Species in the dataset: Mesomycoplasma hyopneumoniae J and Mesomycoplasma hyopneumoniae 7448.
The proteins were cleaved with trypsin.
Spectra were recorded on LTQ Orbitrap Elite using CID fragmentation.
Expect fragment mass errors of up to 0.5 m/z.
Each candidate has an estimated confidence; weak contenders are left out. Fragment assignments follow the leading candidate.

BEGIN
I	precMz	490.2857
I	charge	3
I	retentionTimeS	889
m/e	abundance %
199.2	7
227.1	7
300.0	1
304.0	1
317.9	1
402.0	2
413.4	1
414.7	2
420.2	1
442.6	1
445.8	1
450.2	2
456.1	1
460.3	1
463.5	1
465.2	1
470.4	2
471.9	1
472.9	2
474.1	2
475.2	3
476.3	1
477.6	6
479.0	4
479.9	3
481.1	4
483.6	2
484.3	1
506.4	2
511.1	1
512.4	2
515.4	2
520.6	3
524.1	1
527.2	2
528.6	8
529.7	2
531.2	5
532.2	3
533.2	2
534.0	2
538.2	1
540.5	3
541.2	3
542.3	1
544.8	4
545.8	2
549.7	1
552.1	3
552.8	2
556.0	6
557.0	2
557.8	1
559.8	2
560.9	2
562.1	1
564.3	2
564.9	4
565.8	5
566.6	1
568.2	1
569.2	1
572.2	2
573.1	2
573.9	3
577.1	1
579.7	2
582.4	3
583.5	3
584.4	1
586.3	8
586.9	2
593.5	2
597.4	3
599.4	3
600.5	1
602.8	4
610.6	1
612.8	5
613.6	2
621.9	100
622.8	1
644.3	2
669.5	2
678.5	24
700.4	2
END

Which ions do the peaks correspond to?
599.4: y6; 586.3: y11++; 621.9: y12++; 678.5: y13++; 227.1: b2; 199.2: a2; 600.5: y6 isotope

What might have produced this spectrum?
1. ILADVEKTPNGAIK (very high, 99%)

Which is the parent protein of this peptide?
NADH oxidase (nox, Q4AAP9, Mesomycoplasma hyopneumoniae), residues 253 to 266.